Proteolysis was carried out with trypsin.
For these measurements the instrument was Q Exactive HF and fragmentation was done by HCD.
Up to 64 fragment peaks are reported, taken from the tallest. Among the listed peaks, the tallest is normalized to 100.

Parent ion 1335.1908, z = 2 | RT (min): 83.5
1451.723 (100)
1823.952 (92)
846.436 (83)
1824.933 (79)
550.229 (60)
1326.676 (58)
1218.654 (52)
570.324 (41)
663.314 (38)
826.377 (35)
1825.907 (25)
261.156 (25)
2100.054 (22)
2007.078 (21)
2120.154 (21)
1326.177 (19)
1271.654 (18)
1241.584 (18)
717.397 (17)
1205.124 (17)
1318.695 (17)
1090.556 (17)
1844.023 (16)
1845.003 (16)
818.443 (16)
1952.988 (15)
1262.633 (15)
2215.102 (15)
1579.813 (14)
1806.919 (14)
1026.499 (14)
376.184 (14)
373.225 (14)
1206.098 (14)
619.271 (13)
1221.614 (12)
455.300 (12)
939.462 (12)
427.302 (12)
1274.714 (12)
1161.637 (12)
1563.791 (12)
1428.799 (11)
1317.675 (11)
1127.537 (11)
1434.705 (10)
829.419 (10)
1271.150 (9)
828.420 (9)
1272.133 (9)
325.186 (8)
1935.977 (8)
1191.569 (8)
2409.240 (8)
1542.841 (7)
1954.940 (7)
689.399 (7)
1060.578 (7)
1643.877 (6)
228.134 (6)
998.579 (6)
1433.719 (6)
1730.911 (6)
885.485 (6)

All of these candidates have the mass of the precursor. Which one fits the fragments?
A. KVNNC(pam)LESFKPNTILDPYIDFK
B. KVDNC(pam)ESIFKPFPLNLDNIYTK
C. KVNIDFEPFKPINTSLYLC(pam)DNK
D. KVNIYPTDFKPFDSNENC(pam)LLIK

(C)
Matched b and y ion counts: 2 for A, 2 for B, 33 for C and 6 for D.

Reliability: probable
Peaks accounted for: 1451.723 = y(12), 1823.952 = y(15), 846.436 = b(7), 550.229 = y(4), 1326.676 = parent-17(2+), 1218.654 = b(10), 570.324 = b(5), 663.314 = y(5), 826.377 = y(6), 261.156 = y(2), 2100.054 = y(17), 2007.078 = b(17), 2120.154 = b(18), 1326.177 = parent-18(2+), 1271.654 = y(21)(2+) iso1, 1241.584 = y(10), 717.397 = b(6), 1205.124 = b(20)(2+), 1090.556 = b(9), 1844.023 = b(16), 818.443 = a(7), 1952.988 = y(16), 1262.633 = y(21)-17(2+), 2215.102 = y(18), 1579.813 = y(13), 1806.919 = y(15)-17, 1026.499 = y(8), 376.184 = y(3), 373.225 = int(PFK), 1221.614 = y(20)(2+), 455.300 = b(4), 939.462 = y(7), 427.302 = a(4), 1428.799 = b(12), 1127.537 = y(9), 1434.705 = y(12)-17, 829.419 = b(7)-17, 1271.150 = y(21)(2+), 828.420 = b(7)-18, 325.186 = b(3)-17, 1935.977 = y(16)-17, 2409.240 = b(20), 1542.841 = b(13), 689.399 = a(6), 1060.578 = b(18)(2+), 1643.877 = b(14), 228.134 = int(NI), 1433.719 = y(12)-18, 1730.911 = b(15)